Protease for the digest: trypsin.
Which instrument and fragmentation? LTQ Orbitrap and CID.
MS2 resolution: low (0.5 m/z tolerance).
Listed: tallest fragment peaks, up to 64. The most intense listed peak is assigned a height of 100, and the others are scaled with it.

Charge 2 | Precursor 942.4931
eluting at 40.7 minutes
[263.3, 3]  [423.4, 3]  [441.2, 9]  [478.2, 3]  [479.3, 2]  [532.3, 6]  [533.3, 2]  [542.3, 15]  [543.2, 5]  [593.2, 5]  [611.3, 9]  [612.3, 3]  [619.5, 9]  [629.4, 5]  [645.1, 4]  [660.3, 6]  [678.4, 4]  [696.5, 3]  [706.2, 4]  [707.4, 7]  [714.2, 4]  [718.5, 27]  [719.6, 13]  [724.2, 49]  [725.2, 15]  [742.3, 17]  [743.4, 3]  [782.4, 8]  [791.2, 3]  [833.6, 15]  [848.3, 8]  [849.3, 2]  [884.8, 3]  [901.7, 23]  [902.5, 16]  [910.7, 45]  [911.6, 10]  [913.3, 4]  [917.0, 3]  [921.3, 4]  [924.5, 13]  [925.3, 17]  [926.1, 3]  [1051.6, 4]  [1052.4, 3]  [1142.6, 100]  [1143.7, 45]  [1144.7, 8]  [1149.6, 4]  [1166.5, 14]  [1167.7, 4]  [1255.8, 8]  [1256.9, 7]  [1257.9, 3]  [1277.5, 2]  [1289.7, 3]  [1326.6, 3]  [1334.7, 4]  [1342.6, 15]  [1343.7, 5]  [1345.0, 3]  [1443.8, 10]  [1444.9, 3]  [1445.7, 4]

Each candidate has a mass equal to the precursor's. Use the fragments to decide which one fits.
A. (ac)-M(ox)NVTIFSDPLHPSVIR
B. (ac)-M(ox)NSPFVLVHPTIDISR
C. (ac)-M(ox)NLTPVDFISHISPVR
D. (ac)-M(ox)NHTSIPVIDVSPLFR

(ac)-M(ox)NHTSIPVIDVSPLFR (D). Totals of matched b and y ions: 3 for A, 3 for B, 3 for C and 17 for D.

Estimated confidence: confident
Fragment annotation: 1142.6: y10, 1143.7: y10+i, 718.5: y6, 742.3: b6, 833.6: y7, 1342.6: y12, 542.3: b4, 1166.5: b10, 719.6: y6+i, 1443.8: y13, 619.5: y5, 611.3: b5-18, 441.2: b3, 848.3: y15^2, 1255.8: y11, 1256.9: y11+i, 532.3: y4, 1343.7: y12+i, 629.4: b5, 543.2: b4+i, 1167.7: b10+i, 1149.6: b10-17, 1334.7: b12-18, 1051.6: b9, 1444.9: y13+i, 743.4: b6+i, 791.2: y14^2, 533.3: y4+i